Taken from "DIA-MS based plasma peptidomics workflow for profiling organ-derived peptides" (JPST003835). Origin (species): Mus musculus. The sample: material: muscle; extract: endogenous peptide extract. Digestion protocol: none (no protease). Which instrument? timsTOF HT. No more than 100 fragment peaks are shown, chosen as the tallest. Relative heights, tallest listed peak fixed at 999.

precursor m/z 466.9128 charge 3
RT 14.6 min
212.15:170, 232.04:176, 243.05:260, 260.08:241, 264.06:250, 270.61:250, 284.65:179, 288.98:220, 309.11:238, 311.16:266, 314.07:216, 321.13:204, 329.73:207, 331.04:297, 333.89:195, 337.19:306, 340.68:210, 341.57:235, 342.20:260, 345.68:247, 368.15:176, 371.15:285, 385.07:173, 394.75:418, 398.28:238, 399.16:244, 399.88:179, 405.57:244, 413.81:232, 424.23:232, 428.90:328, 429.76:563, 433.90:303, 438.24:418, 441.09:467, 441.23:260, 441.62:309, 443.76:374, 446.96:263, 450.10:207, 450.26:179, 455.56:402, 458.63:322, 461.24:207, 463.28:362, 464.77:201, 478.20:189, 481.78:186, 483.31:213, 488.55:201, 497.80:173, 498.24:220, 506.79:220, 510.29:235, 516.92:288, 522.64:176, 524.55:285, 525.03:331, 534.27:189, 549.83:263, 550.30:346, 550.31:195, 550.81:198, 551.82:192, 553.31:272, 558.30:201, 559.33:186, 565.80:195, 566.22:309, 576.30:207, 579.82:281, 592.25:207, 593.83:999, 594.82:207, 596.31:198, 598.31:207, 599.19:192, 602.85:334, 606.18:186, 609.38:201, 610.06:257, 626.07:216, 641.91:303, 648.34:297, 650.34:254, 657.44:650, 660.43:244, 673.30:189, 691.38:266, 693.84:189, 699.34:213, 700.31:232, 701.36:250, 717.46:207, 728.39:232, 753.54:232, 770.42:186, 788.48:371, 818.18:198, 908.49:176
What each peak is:
| m/z | ion |
|---|---|
| 394.75 | y7^2+ |
| 463.28 | y8^2+ |
| 506.79 | y9^2+ |
| 550.30 | y10^2+ |
| 593.83 | y11^2+ |
| 657.44 | y6 |
| 788.48 | y7 |
Proposed sequence: DPSSSHMGIKIRA
Estimated confidence: 90%
Could also be: n/a
Modified residues: none; Source protein: Seminal vesicle secretory protein 5 (Svs5, P30933); Measured neutral mass: 1397.717 Da; Residues the ladder does not order: D1-P2, G8-A13